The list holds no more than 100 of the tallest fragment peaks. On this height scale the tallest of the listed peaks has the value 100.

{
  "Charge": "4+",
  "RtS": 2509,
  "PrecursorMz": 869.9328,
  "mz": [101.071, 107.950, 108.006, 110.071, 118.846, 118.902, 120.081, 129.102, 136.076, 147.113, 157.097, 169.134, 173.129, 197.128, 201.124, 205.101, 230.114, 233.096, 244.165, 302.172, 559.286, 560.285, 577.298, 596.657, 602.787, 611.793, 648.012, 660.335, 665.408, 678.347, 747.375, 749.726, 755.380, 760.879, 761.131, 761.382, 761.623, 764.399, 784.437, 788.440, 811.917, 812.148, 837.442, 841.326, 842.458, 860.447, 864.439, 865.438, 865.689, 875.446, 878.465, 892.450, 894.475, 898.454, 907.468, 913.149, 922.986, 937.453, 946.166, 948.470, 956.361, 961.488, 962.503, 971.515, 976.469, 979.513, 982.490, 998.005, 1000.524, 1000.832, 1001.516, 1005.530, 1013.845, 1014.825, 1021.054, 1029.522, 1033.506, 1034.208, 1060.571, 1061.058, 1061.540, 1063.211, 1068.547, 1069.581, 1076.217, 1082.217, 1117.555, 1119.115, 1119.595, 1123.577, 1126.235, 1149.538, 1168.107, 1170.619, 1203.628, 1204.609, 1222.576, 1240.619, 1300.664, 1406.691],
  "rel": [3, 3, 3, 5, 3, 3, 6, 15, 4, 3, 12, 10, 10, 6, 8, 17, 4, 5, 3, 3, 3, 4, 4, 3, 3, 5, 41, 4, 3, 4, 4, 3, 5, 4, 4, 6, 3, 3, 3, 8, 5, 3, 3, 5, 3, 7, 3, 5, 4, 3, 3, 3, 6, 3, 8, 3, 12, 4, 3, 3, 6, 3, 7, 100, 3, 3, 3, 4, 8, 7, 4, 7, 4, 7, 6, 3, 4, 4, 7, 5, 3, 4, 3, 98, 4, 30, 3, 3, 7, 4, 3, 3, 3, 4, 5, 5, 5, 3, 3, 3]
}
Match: TMGSTYVIDRDKDASTLIHELTHQLMSSQAK
Match probability: 99%
Molecular formula: C147H242N42O51S2
Theoretical neutral mass: 3475.7076 Da
Mass error: -1.6 ppm
Explained intensity: 24%
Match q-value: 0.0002
Organism: Akkermansia muciniphila
Annotation: 147.113 is y1, 764.399 is y7, 892.450 is y8, 1029.522 is y9, 755.380 is y13^2+, 811.917 is y14^2+, 962.503 is y17^2+, 998.005 is y18^2+, 1119.595 is y20^2+, 875.446 is y23^3+, 913.149 is y24^3+, 946.166 is y25^3+, 1000.524 is y26^3+, 1034.208 is y27^3+, 1063.211 is y28^3+, 1082.217 is y29^3+, 233.096 is b2, 1117.555 is b20^2+, 129.102 is y1-H2O, 201.124 is y2-NH3, 747.375 is y7-NH3, 678.347 is y12-NH3^2+, 1168.107 is y21-H2O^2+, 205.101 is a2, 865.438 is p-H2O^4+, 865.689 is p-NH3^4+, 302.172 is int STL, 101.071 is imm. Q, 110.071 is imm. H, 136.076 is imm. Y

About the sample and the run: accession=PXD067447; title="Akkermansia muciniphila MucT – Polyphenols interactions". Species sampled: Akkermansia muciniphila ATCC BAA-835. Conditions of this sample: strain: MucT (ATCC BAA-835); material: cells; medium: basal medium; treatment: vehicle control; time: 12 h. The proteins had been digested by trypsin. Spectra from Orbitrap Exploris 480, fragmentation method HCD.